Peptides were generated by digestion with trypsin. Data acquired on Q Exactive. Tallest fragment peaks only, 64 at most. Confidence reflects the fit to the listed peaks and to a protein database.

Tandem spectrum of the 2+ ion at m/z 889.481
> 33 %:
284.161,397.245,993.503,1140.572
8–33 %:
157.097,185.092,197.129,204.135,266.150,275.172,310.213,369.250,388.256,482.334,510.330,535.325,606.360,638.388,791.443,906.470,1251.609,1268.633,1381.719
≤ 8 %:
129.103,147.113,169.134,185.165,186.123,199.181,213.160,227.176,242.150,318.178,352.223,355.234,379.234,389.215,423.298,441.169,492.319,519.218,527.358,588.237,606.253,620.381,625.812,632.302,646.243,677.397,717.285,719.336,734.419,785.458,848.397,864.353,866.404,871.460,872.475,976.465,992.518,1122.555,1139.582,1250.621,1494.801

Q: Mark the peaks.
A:
- y1-H2O, 129.103
- y1, 147.113
- a2, 157.097
- int. PV-CO, 169.134
- b2, 185.092
- int. VI-CO, 185.165
- y2-H2O, 186.123
- int. PV, 197.129
- int. II-CO, 199.181
- y2, 204.135
- int. VI, 213.160
- int. II, 227.176
- int. IQ, 242.150
- b3-H2O, 266.150
- y3, 275.172
- b3, 284.161
- int. PVI, 310.213
- int. IIQ, 355.234
- a4, 369.250
- b4-H2O, 379.234
- y4, 388.256
- int. IQF, 389.215
- b4, 397.245
- int. PVII, 423.298
- a5, 482.334
- b5-H2O, 492.319
- b5, 510.330
- y5, 535.325
- y6, 606.360
- b6-H2O, 620.381
- y13-H2O 2+, 625.812
- b6, 638.388
- y7, 677.397
- y8, 734.419
- b7, 785.458
- y9, 791.443
- y10, 906.470
- y11, 993.503
- y12-H2O, 1122.555
- y12, 1140.572
- y13-H2O, 1250.621
- y13-NH3, 1251.609
- y13, 1268.633
- y14, 1381.719
- y15, 1494.801

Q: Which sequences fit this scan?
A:
  SPVIIQFSN[Deamidated]GGAAFIAGK (99%)

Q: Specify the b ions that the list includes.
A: b2, b3, b4, b5, b6 and b7.